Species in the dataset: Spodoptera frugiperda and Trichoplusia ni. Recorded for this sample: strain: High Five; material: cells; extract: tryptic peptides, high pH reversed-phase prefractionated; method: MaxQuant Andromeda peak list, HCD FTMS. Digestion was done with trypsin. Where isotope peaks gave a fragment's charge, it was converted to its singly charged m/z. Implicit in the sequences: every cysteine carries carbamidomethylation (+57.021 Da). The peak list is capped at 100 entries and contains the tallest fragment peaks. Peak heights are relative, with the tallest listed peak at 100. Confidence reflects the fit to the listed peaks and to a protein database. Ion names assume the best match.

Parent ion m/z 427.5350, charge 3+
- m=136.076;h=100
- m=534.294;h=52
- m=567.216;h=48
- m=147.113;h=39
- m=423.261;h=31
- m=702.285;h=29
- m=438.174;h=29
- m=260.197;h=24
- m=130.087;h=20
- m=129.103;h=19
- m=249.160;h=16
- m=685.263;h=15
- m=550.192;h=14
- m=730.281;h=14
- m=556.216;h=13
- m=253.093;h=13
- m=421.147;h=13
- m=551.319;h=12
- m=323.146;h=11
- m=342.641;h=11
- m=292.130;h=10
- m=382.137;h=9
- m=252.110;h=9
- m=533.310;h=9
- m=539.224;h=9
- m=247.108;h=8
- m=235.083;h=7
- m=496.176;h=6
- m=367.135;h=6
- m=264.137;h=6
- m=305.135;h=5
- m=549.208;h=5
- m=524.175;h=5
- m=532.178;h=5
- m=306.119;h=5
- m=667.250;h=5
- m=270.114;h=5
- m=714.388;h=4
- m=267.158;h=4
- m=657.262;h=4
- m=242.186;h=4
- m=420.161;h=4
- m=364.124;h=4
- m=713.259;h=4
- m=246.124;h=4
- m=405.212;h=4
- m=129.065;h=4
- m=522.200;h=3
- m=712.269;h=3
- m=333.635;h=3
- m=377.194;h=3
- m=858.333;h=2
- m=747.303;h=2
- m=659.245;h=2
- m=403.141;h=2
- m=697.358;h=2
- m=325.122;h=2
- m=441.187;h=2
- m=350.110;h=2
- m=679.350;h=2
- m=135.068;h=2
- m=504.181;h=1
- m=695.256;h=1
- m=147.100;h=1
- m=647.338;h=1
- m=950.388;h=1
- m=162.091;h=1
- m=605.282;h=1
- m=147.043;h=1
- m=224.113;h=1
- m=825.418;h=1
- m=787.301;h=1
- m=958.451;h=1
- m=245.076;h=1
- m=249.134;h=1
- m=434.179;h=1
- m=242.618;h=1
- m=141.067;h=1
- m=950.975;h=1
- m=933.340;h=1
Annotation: 129.103 -> y1-H2O+, 130.087 -> y1-NH3+, 136.076 -> immonium Y, 147.113 -> y1+, 224.113 -> int. NH-CO, 242.186 -> y2-H2O+, 245.076 -> int. DE, 252.110 -> int. NH, 253.093 -> int. HD, 260.197 -> y2+, 264.137 -> int. YQ-CO, 292.130 -> int. YQ, 305.135 -> b3-H2O+, 306.119 -> b3-NH3+, 323.146 -> b3+, 364.124 -> int. HDE-H2O, 367.135 -> int. NHD, 382.137 -> int. HDE, 405.212 -> int. QYL, 420.161 -> b4-H2O+, 421.147 -> b4-NH3+, 423.261 -> y3+, 438.174 -> b4+, 496.176 -> int. NHDE, 533.310 -> y4-H2O+, 534.294 -> y4-NH3+, 539.224 -> a5+, 549.208 -> b5-H2O+, 550.192 -> b5-NH3+, 551.319 -> y4+, 567.216 -> b5+, 605.282 -> y9++, 697.358 -> y5-NH3+, 702.285 -> a6+, 712.269 -> b6-H2O+, 713.259 -> b6-NH3+, 714.388 -> y5+, 730.281 -> b6+, 825.418 -> y6-H2O+, 858.333 -> b7+, 958.451 -> y7+
Assignment: ANHDEYQYLK
Conf.: 0.99
Formula: C57H81N15O19; Precursor error: -0.1 ppm; Precursor neutral mass: 1279.583 Da; Residues whose order the peaks leave open: N2-H3